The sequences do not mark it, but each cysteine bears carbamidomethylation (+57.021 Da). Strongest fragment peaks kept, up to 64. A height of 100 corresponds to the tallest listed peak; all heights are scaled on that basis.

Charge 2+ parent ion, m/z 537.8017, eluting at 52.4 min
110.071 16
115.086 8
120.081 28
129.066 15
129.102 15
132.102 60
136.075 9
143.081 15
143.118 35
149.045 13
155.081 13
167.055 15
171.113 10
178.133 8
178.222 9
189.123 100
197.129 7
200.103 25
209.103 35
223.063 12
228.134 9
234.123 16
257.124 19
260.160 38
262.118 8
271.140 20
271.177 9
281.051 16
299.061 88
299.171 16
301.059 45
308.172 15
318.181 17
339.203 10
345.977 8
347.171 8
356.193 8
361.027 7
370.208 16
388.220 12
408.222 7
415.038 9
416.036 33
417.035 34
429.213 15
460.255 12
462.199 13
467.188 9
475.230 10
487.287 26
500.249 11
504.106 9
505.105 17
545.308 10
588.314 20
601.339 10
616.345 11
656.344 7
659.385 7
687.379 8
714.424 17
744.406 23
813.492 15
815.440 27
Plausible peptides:
- AAQFGLVGAAGL: 99%
Calculated monoisotopic mass: 1073.5869 Da
Mass error: +1.8 ppm
Cleavages seen: 9 of 11
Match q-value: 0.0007
Protein's organism: Homo sapiens
Precursor neutral mass: 1073.589 Da
Specificity: one end was not made by the enzyme
Residues the ladder does not order: F4-G5
Fragment assignments: 132.102 y1; 189.123 y2; 260.160 y3; 388.220 y5; 487.287 y6; 143.081 b2; 271.140 b3; 475.230 b5; 588.314 b6; 687.379 b7; 744.406 b8; 815.440 b9; 171.113 y2-H2O; 115.086 a2; 659.385 a7; 200.103 int GAA; 228.134 int VGA; 257.124 int GAAG; 299.171 int VGAA; 318.181 int FGL; 347.171 int AQF; 120.081 imm(F)

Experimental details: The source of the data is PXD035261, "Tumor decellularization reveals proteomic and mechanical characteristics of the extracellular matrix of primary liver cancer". Source organism: Homo sapiens. The study characterizes the extracellular matrix of primary liver cancers (hepatocellular carcinoma and cholangiocarcinoma) by decellularizing tumor and adjacent liver tissue and profiling the matrix proteome, alongside mechanical testing. Tumor and adjacent non-tumor matrix scaffolds from patients were analyzed by label-free proteomics, some with repeat injections. Digestion was done with trypsin. The mass spectrometer used was Orbitrap Fusion Lumos, with HCD as the fragmentation method.